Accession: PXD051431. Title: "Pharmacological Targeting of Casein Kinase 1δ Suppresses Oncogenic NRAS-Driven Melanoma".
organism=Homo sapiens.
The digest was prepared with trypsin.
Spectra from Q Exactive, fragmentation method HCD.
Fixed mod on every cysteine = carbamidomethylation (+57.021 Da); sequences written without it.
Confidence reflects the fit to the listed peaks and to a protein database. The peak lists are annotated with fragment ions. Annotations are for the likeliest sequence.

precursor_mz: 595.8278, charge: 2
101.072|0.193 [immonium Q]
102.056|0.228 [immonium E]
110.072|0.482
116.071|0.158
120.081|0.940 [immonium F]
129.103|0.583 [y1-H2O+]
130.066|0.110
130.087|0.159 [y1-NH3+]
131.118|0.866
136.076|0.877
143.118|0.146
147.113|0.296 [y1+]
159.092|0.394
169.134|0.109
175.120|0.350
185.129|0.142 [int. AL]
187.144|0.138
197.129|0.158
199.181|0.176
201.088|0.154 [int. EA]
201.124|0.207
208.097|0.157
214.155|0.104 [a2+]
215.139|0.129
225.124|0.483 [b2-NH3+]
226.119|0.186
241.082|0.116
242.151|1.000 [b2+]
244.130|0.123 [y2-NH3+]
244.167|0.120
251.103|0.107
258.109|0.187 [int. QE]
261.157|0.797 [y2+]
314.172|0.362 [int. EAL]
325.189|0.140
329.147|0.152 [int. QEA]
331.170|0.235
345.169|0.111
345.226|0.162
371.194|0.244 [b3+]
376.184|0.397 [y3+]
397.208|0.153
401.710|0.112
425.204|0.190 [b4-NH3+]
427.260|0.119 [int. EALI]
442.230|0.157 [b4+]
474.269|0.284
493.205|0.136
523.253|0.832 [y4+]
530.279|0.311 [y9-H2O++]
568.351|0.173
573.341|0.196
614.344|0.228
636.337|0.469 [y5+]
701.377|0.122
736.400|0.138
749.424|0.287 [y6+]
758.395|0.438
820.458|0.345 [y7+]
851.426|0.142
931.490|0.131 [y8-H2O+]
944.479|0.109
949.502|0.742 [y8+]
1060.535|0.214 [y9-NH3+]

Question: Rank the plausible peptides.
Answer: IQEALIFDNK
Assignment confidence: 99%
Lower-ranked matches: none